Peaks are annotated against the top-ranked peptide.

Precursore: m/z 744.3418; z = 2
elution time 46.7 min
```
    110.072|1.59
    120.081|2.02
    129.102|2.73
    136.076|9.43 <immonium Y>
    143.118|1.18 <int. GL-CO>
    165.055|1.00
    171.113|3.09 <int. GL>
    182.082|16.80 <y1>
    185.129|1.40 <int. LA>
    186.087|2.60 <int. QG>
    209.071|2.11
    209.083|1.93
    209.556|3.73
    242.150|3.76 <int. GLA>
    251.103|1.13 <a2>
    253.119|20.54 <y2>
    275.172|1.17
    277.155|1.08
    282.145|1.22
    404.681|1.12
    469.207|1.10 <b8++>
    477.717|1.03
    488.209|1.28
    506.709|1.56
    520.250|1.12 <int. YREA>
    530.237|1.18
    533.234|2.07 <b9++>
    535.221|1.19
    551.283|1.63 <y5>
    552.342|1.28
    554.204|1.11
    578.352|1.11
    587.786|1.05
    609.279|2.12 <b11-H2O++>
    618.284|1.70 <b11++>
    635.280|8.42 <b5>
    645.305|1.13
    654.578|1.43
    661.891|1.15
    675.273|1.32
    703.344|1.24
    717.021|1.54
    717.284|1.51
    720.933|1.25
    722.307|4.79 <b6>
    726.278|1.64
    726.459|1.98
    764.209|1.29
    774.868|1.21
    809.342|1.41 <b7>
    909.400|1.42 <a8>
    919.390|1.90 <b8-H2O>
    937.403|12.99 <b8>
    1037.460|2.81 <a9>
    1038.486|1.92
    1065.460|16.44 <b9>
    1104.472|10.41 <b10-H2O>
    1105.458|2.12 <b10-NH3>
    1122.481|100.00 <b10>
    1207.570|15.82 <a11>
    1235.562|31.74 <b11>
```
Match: DYREASSQQGLAY
Confidence in the match: firm
Mods: none; Elemental formula: C63H94N18O24; Theoretical neutral mass: 1486.6688 Da; Mass error: +0.1 ppm; Explained intensity: 85%; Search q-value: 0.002; From protein: Src substrate cortactin (CTTN, Q14247); Taxon: Homo sapiens

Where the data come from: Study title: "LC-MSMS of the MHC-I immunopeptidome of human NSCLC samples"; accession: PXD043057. Material from Homo sapiens was analysed. Recorded for this sample: material: lung tumor tissue; clinical group: non-small cell lung carcinoma; extract: MHC class I immunoprecipitation (W6/32), eluted peptides. Peptides analyzed as is, no protease digest. Run on orbitrap.